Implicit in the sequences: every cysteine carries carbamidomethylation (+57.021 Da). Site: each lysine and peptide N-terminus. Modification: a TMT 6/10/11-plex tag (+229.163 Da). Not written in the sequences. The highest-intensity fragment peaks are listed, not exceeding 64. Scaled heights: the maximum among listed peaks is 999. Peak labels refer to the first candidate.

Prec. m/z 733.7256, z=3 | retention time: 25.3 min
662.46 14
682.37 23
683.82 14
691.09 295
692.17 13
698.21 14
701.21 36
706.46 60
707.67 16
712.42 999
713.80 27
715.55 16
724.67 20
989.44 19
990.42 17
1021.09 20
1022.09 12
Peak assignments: 701.21 = b(8)++
Match: GQIEEQKEM[Oxidation]M[Oxidation]EK - low
Observed mass: 2198.155 Da

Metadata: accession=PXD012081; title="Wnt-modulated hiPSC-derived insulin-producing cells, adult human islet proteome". The sample derives from Homo sapiens. The sample: run type: fraction series; material: hiPSC-derived pancreatic endocrine cells and adult pancreatic islets (mixed in TMT pool); extract: basic pH reversed-phase peptide fraction. Proteolysis was carried out with trypsin. Measured on Orbitrap Fusion (CID). Expect fragment mass errors of up to 0.5 m/z.